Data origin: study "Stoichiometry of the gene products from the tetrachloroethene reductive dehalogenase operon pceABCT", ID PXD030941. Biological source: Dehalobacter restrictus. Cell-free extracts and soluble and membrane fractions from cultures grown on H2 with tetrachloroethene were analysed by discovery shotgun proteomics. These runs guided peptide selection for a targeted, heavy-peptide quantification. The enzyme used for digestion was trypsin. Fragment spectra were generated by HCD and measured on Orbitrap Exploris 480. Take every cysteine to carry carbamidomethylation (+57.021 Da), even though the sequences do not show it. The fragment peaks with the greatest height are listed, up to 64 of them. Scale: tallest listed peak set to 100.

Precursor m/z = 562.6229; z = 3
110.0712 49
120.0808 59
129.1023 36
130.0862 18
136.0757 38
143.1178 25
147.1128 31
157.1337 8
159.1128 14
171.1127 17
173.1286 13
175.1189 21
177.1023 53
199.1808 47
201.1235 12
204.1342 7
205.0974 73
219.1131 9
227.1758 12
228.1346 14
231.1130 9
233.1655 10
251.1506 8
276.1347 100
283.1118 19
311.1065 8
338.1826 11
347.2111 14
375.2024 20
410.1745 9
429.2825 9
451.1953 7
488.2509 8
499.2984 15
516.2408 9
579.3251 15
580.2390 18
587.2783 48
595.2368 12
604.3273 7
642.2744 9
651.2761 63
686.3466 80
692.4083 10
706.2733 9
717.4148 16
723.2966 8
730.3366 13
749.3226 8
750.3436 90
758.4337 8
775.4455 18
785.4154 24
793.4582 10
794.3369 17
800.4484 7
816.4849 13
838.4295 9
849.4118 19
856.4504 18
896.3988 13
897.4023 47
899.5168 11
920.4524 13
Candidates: {"TVHLQLTVAQEDM[+15.9949]GK": "99%"}
Calculated monoisotopic mass: 1684.8454 Da
From protein: RNA-binding protein KhpA (khpA, A0A857DHG6)
Species: Dehalobacter restrictus
Precursor neutral mass: 1684.847 Da
Residues the ladder does not order: T1-V2, L4-Q5, E11-M13
Ion assignments:
110.0712 49 Imm-H
120.0808 59 n/a
129.1023 36 y1-H2O+
130.0862 18 y1-NH3+
136.0757 38 n/a
143.1178 25 n/a
147.1128 31 y1+
157.1337 8 n/a
159.1128 14 n/a
171.1127 17 n/a
173.1286 13 a2+
175.1189 21 n/a
177.1023 53 n/a
199.1808 47 n/a
201.1235 12 b2+
204.1342 7 y2+
205.0974 73 n/a
219.1131 9 n/a
227.1758 12 n/a
228.1346 14 n/a
231.1130 9 n/a
233.1655 10 n/a
251.1506 8 n/a
276.1347 100 n/a
283.1118 19 n/a
311.1065 8 n/a
338.1826 11 b3+
347.2111 14 n/a
375.2024 20 n/a
410.1745 9 n/a
429.2825 9 n/a
451.1953 7 n/a
488.2509 8 n/a
499.2984 15 n/a
516.2408 9 n/a
579.3251 15 b5+
580.2390 18 n/a
587.2783 48 n/a
595.2368 12 y5+
604.3273 7 n/a
642.2744 9 n/a
651.2761 63 n/a
686.3466 80 n/a
692.4083 10 b6+
706.2733 9 y6-NH3+
717.4148 16 n/a
723.2966 8 y6+
730.3366 13 y7-CH4SO+
749.3226 8 n/a
750.3436 90 n/a
758.4337 8 n/a
775.4455 18 b7-H2O+
785.4154 24 n/a
793.4582 10 b7+
794.3369 17 y7+
800.4484 7 n/a
816.4849 13 n/a
838.4295 9 n/a
849.4118 19 n/a
856.4504 18 n/a
896.3988 13 n/a
897.4023 47 n/a
899.5168 11 n/a
920.4524 13 n/a
Probable second peptide in the scan: GFAVVAEEM[+15.9949]R (2+), giving y1+ 175.1189, b2+ 205.0974, b3+ 276.1347, b4+ 375.2024, y3+ 451.1953, y4+ 580.2390, y5+ 651.2761, y6+ 750.3436, y7+ 849.4118, y8+ 920.4524